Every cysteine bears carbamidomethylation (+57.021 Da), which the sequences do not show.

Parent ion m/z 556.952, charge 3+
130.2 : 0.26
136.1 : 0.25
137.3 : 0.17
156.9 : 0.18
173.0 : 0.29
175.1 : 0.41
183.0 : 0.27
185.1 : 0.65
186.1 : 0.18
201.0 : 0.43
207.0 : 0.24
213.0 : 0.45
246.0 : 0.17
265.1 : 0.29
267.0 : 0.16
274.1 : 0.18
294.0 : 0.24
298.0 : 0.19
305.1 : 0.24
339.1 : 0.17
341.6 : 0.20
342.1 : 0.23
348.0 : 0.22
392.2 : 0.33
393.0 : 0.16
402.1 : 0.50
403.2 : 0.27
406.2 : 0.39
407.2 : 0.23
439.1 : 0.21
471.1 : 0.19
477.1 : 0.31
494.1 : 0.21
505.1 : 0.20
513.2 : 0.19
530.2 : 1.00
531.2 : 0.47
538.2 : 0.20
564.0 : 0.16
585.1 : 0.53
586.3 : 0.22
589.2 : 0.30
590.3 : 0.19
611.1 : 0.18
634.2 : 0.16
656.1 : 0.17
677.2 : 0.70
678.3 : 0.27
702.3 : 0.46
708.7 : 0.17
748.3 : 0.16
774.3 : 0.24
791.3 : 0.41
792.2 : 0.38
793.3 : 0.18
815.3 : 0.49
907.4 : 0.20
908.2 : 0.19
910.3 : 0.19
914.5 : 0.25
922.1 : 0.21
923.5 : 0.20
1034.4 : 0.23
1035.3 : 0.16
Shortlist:
1. LVEYLEMNFQQVR (99%)
Modified residues: none
Formula: C75H117N19O22S
Explained intensity: 39%
Cleavages seen: 9 of 12
Order taken from the database: L1-V2, L5-M7
Peak labels:
530.2  y4
677.2  y5
185.1  a2
402.1  y3
531.2  y4 13C
213.0  b2
791.3  y6
175.1  y1
678.3  y5 13C
136.1  immonium Y
774.3  y6-NH3
342.1  b3
1034.4  y8-NH3
505.1  b4
513.2  y4-NH3
274.1  y2
339.1  y5++
634.2  b10++
1035.3  y8-NH3 13C
748.3  b12++

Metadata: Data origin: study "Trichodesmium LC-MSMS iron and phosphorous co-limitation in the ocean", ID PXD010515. Sample species: Trichodesmium erythraeum IMS101. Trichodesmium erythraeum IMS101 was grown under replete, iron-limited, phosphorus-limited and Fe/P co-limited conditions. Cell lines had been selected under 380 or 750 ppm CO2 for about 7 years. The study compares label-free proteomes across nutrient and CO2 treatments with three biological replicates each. The sample: strain: IMS101. The digest was prepared with trypsin. Spectra from Orbitrap Fusion. The fragment scans are low resolution (about ±0.5 m/z).